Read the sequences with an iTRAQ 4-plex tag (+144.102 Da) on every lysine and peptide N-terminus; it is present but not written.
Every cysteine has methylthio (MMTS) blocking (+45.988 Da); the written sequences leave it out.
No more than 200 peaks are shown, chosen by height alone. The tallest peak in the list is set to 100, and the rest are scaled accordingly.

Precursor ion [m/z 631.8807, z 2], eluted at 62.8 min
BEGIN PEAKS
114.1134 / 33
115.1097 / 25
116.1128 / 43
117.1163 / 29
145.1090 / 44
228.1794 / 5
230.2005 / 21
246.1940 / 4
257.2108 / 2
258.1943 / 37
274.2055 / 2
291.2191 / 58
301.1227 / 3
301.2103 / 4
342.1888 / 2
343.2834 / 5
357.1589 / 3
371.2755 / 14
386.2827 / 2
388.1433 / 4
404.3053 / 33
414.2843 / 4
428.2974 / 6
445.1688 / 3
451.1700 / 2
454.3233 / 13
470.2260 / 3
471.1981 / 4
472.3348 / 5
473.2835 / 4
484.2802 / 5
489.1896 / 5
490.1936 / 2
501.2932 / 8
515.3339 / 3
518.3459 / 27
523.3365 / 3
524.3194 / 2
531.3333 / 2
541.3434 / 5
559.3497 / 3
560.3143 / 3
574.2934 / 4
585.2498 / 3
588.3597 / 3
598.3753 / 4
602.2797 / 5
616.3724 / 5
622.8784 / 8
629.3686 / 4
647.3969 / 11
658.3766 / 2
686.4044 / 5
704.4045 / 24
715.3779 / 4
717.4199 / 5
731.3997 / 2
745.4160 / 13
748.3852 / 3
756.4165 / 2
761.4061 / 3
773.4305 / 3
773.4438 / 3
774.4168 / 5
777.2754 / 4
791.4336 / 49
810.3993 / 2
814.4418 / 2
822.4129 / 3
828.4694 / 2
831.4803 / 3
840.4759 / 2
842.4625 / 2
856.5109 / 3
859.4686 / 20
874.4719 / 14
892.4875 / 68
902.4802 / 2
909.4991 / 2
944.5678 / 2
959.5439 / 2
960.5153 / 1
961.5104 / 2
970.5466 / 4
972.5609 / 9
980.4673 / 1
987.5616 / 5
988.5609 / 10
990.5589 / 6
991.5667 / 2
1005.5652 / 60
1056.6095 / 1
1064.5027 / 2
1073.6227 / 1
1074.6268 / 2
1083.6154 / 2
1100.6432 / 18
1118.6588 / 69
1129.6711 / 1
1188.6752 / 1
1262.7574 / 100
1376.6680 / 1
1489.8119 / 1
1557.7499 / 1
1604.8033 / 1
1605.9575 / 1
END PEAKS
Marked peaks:
1262.7574,precursor
892.4875,y7
1005.5652,y8
291.2191,y1
791.4336,y6
145.1090,cleaved tag
116.1128,reporter
258.1943,b1
114.1134,reporter
404.3053,y2
117.1163,reporter
518.3459,y3
115.1097,reporter
704.4045,y5
230.2005,a1
859.4686,b7
371.2755,b2
874.4719,y7-H2O
454.3233,b3-H2O
745.4160,b6
647.3969,y4
988.5609,y8-NH3
972.5609,b8
622.8784,precursor-H2O^2+
343.2834,a2
541.3434,b4-H2O
774.4168,y6-NH3
472.3348,b3
686.4044,y5-H2O
987.5616,y8-H2O
616.3724,b5
629.3686,y4-H2O
598.3753,b5-H2O
559.3497,b4
773.4305,y6-H2O
Candidates, best first:
* LLTSGENIK, 0.99
Mods: only the fixed ones
Chemical formula: C50[13C]6H99N13[15N]2O17
Precursor mass error: -1.3 ppm
Explained intensity: 75%
Bond coverage: 8 of 8
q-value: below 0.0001
From protein: NAD(P)-dependent oxidoreductase (DN052_07925, A0A2W1KPB3)
Position in protein: 19-27
Taxon: Acidithiobacillus ferrooxidans
Precursor neutral mass: 1261.747 Da
Order not fixed by the main ion series: none

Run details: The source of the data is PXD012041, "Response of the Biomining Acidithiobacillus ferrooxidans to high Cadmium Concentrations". The sample was sourced from Acidithiobacillus ferrooxidans ATCC 53993. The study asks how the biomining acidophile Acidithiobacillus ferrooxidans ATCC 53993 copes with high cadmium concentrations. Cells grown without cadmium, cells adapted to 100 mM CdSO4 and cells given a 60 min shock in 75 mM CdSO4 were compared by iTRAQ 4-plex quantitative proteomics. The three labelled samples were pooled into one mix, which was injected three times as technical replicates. Conditions of this sample: strain: ATCC 53993; material: cells; itraq mix: control (114), adapted to 100 mM CdSO4 (115), 60 min shock in 75 mM CdSO4 (116). Proteolytic enzyme: trypsin. Spectra from TripleTOF 5600.